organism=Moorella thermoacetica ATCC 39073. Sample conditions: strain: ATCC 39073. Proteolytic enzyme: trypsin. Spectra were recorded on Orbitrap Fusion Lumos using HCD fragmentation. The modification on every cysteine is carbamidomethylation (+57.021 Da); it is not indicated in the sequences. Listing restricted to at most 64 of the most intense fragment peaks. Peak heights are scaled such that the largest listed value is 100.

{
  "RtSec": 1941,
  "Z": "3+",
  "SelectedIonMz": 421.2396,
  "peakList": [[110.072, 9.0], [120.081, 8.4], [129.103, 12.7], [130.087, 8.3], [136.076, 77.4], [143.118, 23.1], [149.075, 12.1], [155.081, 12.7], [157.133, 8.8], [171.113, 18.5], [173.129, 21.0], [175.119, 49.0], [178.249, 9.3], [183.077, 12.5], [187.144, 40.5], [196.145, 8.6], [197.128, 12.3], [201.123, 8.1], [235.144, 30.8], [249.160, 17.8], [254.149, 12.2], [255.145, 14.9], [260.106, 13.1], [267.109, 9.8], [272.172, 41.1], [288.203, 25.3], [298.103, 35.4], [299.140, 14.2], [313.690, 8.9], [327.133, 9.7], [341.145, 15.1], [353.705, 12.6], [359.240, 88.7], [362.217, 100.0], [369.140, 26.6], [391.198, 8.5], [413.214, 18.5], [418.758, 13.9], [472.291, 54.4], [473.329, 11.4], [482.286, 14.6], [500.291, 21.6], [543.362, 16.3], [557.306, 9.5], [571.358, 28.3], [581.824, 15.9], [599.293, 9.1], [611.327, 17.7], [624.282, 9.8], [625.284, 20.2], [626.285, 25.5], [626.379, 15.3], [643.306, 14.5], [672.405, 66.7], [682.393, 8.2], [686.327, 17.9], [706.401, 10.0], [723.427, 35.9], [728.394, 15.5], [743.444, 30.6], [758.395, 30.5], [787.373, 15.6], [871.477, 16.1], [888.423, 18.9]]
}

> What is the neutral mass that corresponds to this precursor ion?
In daltons, 1260.697, from (m/z − 1.00728) × 3.

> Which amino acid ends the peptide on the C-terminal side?
The residue is arginine (R).

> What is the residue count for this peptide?
Peptide length = 10 residues.

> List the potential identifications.
VYYLPPTRPR, probability 99%

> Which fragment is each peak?
y1	175.119
y2	272.172
y5	626.379
y5++	313.690
y6	723.427
y6++	362.217
y7++	418.758
y8++	500.291
y9++	581.824
y2-NH3	255.145
y6-NH3	706.401
y6-NH3++	353.705
a2	235.144
Imm-Y	136.076

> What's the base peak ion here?
Peak m/z 362.217 -> y6++: the last 6 residues (PPTRPR), charge 2+.